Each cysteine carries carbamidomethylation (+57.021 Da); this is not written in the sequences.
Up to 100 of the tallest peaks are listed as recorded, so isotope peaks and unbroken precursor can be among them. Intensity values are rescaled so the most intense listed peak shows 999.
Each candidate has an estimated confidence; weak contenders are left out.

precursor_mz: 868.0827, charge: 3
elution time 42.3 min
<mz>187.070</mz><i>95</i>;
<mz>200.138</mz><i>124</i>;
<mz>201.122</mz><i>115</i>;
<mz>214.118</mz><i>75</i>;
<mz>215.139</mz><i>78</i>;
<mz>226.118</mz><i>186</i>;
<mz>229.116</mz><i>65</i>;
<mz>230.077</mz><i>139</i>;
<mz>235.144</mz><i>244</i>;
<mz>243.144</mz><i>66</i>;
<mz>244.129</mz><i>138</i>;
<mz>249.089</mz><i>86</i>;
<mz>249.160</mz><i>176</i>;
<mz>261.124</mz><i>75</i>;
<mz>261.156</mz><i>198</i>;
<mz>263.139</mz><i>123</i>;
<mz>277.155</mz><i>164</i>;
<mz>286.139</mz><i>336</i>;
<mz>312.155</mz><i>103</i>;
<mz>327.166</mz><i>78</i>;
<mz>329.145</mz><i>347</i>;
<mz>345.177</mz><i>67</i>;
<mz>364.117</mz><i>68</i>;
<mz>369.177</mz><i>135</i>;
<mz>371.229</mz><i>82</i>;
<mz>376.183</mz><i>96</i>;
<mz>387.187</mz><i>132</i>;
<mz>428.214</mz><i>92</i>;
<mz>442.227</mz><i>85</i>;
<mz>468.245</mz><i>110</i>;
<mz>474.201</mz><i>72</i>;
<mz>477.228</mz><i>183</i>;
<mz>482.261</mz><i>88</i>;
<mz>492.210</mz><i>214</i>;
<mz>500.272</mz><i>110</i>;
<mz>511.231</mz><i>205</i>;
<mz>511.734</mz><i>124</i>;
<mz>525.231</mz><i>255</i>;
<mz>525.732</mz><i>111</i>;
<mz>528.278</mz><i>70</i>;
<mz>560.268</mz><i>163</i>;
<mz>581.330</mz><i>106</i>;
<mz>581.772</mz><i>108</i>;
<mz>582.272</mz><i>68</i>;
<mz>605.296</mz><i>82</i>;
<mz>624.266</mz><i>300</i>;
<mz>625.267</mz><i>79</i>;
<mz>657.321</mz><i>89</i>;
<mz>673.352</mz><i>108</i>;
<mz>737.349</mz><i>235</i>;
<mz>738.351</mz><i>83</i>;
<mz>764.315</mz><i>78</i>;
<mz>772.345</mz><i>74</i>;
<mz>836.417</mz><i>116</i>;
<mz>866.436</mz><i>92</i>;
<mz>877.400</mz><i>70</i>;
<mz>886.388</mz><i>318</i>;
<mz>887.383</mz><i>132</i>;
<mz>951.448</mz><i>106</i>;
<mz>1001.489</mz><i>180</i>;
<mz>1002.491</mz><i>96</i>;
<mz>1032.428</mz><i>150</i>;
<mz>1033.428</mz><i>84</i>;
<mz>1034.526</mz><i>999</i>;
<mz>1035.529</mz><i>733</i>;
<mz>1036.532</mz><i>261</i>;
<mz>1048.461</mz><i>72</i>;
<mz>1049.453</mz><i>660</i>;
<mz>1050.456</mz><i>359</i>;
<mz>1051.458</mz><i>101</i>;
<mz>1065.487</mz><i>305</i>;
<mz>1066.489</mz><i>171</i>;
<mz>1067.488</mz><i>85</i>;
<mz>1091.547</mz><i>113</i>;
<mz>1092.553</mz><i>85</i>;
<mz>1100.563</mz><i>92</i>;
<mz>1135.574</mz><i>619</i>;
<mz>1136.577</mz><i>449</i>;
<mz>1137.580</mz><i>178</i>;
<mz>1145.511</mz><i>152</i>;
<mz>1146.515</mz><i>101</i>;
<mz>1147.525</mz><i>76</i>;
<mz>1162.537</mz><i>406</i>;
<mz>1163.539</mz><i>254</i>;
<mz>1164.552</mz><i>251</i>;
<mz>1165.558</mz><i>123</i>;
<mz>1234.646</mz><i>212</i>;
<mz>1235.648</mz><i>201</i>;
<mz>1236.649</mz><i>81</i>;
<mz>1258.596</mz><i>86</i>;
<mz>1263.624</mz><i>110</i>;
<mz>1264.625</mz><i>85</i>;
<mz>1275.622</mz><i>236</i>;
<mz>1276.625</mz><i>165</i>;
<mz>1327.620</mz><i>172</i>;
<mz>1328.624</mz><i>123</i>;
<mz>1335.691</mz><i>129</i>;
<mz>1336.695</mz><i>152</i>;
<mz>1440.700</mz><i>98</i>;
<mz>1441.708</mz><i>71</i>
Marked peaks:
1049.45 b9
1162.54 b10
1050.46 b9 iso1
329.15 internal VND
286.14 b3
886.39 b8
1065.49 y9
624.27 y5
525.23 b9++
1163.54 b10 iso1
1164.55 b10 iso2
1275.62 b11
737.35 y6
492.21 internal YVND
261.16 y2
477.23 y4
1001.49 y9-CH4SO
1327.62 y11
1066.49 y9 iso1
1276.63 b11 iso1
560.27 y5-CH4SO
1145.51 b10-NH3
1032.43 b9-NH3
244.13 y2-NH3
369.18 y6++
1328.62 y11 iso1
1165.56 b10 iso3
836.42 y7
525.73 b9++ iso1
1263.62 y11-CH4SO
581.77 b10++
673.35 y6-CH4SO
951.45 y8
1051.46 b9 iso2
1146.52 b10-NH3 iso1
1440.70 y12
376.18 y3
1002.49 y9-CH4SO iso1
187.07 b2
428.21 internal VNDV
1100.56 y10-CH4SO
657.32 b6
1258.60 b11-NH3
442.23 internal NDVI
1264.63 y11-CH4SO iso1
1067.49 y9 iso2
1033.43 b9-NH3 iso1
738.35 y6 iso1
625.27 y5 iso1
327.17 internal TDK-H2O
1147.53 b10-NH3 iso2
772.35 b7
1048.46 y9-NH3
1441.71 y12 iso1
528.28 b5
582.27 b10++ iso1
364.12 internal M[Oxidation]TD
345.18 internal TDK
243.14 y2-H2O
Top hit: GEVNKEDNYIIYVNDVIM[Oxidation]TDKN 0.99
Chemical formula: C112H176N28O41S
Intensity explained: 56%
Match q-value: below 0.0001
Protein: Exported protein (VSAL_II0288, B6EQR4)
Taxon: Aliivibrio salmonicida
Neutral mass: 2601.226 Da
Further peaks fit a co-eluting peptide: GLDLTVTPAGGETFVTR, 2+, precursor 867.46. Ions: b5 500.27, y8 866.44, y10 1034.53, y11 1135.57, y12 1234.65, y13 1335.69

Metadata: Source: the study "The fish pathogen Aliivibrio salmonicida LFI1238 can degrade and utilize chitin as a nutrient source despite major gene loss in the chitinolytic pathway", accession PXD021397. Taxon: Aliivibrio salmonicida LFI1238. Experimental condition: strain: LFI1238; medium: minimal medium with 1% beta-chitin as sole carbon source; time: mid-exponential phase. The enzyme used for digestion was trypsin. The measurements used Q Exactive as the mass spectrometer and HCD for fragmentation.